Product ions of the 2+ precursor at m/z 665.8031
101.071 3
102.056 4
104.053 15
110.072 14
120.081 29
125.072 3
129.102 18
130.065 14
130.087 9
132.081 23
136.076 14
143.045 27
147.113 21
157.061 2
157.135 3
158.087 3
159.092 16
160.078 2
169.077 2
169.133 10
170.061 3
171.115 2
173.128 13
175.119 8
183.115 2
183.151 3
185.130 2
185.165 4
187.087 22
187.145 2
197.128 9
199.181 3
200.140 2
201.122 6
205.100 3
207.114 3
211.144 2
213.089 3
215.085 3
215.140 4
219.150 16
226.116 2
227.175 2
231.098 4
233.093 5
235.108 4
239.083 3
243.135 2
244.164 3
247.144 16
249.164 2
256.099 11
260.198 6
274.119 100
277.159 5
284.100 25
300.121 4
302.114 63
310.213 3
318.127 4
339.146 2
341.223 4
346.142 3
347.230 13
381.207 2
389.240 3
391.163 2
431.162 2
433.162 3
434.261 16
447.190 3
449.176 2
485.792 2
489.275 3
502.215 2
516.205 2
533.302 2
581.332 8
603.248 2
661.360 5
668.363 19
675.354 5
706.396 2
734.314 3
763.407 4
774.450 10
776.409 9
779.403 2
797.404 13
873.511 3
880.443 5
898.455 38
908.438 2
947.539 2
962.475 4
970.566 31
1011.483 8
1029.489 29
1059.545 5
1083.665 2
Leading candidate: FPC(+57.02)SEEFSLSK
Conf.: favoured
Could also be: FPC(+57.02)ESEFSLSK - outside chance
Two adjacent residues could be the other way round.
Precursor neutral mass: 1329.592 Da
Peak labels (top candidate): y1 147.113 | y3 347.230 | y4 434.261 | y5 581.332 | y1-H2O 129.102 | y1-NH3 130.087 | y8-H2O 908.438 | immonium E 102.056 | immonium F 120.081

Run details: The sample material stems from Rattus norvegicus. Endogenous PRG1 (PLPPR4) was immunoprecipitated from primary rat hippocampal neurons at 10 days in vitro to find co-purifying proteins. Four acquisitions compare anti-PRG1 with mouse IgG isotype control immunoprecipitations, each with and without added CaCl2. Recorded for this sample: material: primary hippocampal neurons, immunoprecipitate; time: 10 days in vitro. Digestion: trypsin. Mass spectrometer used: Q Exactive HF-X. Fragments with a clear isotope pattern were recalculated as singly charged ions.